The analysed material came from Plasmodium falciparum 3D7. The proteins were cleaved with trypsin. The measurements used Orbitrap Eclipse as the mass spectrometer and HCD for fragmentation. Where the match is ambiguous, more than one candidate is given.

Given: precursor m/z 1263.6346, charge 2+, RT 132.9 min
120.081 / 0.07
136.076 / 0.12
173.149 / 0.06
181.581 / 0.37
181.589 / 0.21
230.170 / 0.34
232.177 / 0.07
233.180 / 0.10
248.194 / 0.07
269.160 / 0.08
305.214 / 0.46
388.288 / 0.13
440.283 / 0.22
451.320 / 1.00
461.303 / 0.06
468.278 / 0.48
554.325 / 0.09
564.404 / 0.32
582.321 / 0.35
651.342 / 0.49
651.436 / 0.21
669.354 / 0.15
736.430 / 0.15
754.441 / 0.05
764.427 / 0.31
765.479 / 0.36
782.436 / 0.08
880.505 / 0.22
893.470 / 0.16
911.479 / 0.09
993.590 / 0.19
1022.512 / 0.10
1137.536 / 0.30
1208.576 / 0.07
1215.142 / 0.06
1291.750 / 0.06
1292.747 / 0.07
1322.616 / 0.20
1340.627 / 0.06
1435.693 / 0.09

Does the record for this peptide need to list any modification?
The answer is yes: a TMTpro tag on the N-terminus, phosphorylation on S3 and a TMTpro tag on K16.

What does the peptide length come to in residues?
Number of residues: 16.

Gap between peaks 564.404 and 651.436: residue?
The gap equals 87.032 and corresponds to serine (S), which has a residue mass of 87.032.

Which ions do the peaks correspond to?
ion	m/z
imm(Y)	136.076
whole tag	305.214
a1	440.283
y1	451.320
b1	468.278
a2	554.325
y2	564.404
b2	582.321
b3-98	651.342
y3	651.436
b4-98	764.427
y4	765.479
y5	880.505
b5-98	893.470
y6	993.590
b6-98	1022.512
b7-98	1137.536
b8-98	1208.576
y9	1291.750
y9 isotope	1292.747
b9-98	1322.616
b10-98	1435.693

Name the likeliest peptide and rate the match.
[+304.2071]-YNS[+79.9663]IEEDANILDNSLK[+304.2071] (confident)

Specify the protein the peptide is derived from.
Tripartite motif protein, putative (PF3D7_1307900, Q8IEN6), residues 210 to 225.

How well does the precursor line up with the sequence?
0.0 ppm, based on a calculated m/z of 1263.6347.